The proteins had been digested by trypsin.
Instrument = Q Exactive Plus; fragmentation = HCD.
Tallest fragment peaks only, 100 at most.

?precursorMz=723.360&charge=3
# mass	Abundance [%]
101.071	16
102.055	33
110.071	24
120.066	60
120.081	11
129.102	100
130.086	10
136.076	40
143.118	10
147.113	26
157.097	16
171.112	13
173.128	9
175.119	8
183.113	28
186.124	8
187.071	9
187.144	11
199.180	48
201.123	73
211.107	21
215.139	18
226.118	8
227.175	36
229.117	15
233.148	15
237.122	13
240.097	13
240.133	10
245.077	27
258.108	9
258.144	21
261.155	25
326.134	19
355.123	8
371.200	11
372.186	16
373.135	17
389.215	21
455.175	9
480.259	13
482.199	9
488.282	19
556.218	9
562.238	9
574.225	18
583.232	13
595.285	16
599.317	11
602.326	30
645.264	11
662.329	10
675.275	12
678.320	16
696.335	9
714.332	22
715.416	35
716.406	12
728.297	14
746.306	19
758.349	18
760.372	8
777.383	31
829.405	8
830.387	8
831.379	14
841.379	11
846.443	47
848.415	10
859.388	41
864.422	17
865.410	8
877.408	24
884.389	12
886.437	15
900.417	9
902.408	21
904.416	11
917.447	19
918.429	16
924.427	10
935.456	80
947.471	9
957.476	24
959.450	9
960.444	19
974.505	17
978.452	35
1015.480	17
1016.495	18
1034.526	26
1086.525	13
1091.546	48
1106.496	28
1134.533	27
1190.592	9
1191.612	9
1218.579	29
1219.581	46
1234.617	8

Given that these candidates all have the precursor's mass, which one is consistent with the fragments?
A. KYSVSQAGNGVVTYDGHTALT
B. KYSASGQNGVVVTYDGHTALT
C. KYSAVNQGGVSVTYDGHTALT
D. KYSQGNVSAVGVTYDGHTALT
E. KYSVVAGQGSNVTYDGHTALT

Answer: D
Matching the b and y ions to the spectrum gives 8 for A, 7 for B, 8 for C, 14 for D and 7 for E.

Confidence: near certain, 99%
Annotation: {"101.071": "Imm-Q", "102.055": "y1-H2O", "110.071": "Imm-H", "120.066": "y1", "136.076": "Imm-Y", "215.139": "y2-H2O", "233.148": "y2", "240.133": "VSA-H2O internal", "258.144": "VSA internal", "372.186": "NVSA internal", "599.317": "y6", "678.320": "b6", "696.335": "y14 2+", "714.332": "y7", "760.372": "b7-NH3", "777.383": "b7", "859.388": "y8-H2O", "864.422": "b8", "877.408": "y8", "886.437": "y18-H2O 2+", "917.447": "b9-H2O", "918.429": "b9-NH3", "924.427": "b18-NH3 2+", "935.456": "b9", "959.450": "b19-H2O 2+", "960.444": "y9-H2O", "978.452": "y9", "1016.495": "b20-NH3 2+", "1034.526": "b10", "1091.546": "b11", "1134.533": "y11"}